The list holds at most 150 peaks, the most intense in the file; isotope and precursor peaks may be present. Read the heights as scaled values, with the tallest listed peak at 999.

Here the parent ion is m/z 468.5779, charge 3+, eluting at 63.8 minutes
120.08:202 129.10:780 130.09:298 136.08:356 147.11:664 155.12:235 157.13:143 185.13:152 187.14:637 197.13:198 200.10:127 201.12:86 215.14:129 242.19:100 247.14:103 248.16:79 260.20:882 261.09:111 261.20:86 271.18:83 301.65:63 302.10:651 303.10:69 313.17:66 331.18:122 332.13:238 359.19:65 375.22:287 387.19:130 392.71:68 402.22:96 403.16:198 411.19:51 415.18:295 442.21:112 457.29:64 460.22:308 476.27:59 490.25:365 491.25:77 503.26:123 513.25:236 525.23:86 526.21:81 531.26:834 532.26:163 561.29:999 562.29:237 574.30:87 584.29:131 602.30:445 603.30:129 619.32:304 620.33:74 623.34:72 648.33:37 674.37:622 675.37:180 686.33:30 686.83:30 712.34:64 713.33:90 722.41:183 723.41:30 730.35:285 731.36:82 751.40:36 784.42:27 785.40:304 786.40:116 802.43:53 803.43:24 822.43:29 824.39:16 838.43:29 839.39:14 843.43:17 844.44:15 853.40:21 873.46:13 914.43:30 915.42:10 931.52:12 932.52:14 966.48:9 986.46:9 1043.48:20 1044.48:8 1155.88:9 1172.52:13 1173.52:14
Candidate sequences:
- KAMEAAQLADDLK, 99%
Precursor mass error: -0.5 ppm | Cleavages seen: 10 of 12 | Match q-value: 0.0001 | Order not fixed by the main ion series: K1-M3
Fragment annotation:
129.10  y1-H2O
130.09  y1-NH3
147.11  y1
157.13  int LA-CO
185.13  int LA
200.10  int AQ
242.19  y2-H2O
260.20  y2
261.09  int ME
261.20  y2 M+1
301.65  b6++
302.10  int ADD
303.10  int ADD M+1
313.17  b3-H2O
331.18  b3
332.13  int AME
375.22  y3
392.71  y7-H2O++
403.16  int AMEA
415.18  int LADD
442.21  b4-H2O
460.22  b4
490.25  y4
491.25  y4 M+1
503.26  a5
513.25  b5-H2O
531.26  b5
532.26  b5 M+1
561.29  y5
562.29  y5 M+1
574.30  a6
584.29  b6-H2O
602.30  b6
603.30  b6 M+1
674.37  y6
675.37  y6 M+1
712.34  b7-H2O
713.33  b7-NH3
730.35  b7
731.36  b7 M+1
784.42  y7-H2O
785.40  y7-NH3
786.40  y7-NH3 M+1
802.43  y7
803.43  y7 M+1
843.43  b8
844.44  b8 M+1
873.46  y8

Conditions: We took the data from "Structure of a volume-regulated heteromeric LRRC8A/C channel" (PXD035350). Species in the dataset: Homo sapiens and Mus musculus. Proteolysis was carried out with trypsin. Which instrument? Orbitrap Exploris 480.